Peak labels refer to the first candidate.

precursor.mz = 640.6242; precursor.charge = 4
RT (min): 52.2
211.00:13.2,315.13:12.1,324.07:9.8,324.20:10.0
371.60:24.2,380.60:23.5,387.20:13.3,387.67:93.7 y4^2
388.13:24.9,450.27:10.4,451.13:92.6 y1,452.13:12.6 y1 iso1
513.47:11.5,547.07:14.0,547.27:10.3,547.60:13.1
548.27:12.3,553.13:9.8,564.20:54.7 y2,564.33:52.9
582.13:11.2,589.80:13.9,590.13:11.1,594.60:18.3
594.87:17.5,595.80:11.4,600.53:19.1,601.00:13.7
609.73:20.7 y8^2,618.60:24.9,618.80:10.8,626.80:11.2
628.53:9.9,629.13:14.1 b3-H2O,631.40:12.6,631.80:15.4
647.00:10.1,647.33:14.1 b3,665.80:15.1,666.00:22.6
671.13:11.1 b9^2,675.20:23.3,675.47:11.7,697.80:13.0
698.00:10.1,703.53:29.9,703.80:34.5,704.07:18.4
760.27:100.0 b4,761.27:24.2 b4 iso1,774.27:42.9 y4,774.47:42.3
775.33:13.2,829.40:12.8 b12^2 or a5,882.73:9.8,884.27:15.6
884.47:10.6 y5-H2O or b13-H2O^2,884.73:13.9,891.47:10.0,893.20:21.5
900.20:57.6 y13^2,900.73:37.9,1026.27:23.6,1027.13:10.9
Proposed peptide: [+304.2071]-IQTLPNQNQSQTQPLLK[+304.2071] [90%]
Chemical formula: C100[13C]14H193N27[15N]4O34 | Monoisotopic mass: 2558.4677 Da | Precursor error: -0.0 ppm | Bond coverage: 6 of 16 | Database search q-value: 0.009 | From protein: Cell division cycle and apoptosis regulator protein 1 (CCAR1, Q8IX12) | Position in protein: 205-221 | Organism: Homo sapiens | Observed mass: 2558.468 Da | Residues whose order the peaks leave open: I1-T3, P5-Q9, S10-Q13, P14-L15

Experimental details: Material from Homo sapiens was analysed. Experimental condition: material: pluripotent stem cell chromatin; extract: anti-PCGF3+5 chromatin immunoprecipitation (RIME). Protein digestion was performed with trypsin. Fragmentation: CID; instrument: Orbitrap Fusion Lumos. Fragments were measured at unit resolution, so match them within 0.5 m/z.